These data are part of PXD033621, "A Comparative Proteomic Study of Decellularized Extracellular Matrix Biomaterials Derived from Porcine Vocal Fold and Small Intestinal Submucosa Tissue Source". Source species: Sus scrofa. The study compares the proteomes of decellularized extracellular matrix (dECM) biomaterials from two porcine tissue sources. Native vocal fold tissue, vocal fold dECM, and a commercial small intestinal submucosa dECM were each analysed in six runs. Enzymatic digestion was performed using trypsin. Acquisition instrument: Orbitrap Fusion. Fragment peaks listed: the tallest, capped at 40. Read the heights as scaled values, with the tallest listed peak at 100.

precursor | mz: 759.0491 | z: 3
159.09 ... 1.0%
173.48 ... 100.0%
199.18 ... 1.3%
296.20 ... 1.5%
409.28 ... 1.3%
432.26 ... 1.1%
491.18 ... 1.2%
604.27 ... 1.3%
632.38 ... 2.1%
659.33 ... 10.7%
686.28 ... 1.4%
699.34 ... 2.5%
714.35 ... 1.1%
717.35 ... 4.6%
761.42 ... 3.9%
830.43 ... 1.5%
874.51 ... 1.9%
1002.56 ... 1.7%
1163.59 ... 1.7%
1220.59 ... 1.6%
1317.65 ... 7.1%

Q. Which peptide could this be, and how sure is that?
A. LLC[+58.0055]ESLLQPGC[+58.0055]QLESLWVK
Match confidence: high

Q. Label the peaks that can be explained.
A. imm(W) = 159.09, a2 = 199.18, y3 = 432.26, internal-LC[+58.0055]ES = 491.18, b5 = 604.27, y5 = 632.38, y11 2+ = 659.33, b6-H2O = 699.34, y12-H2O 2+ = 714.35, b6 = 717.35, y6 = 761.42, b7 = 830.43, y7 = 874.51, y8 = 1002.56, y9 = 1163.59, y11 = 1317.65

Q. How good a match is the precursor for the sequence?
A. Calculated m/z: 759.0498; error: -0.9 ppm.

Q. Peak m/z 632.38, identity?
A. The peak at m/z 632.38 belongs to y5, i.e. the last 5 residues (SLWVK), charge 1+.

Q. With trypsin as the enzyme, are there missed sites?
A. None.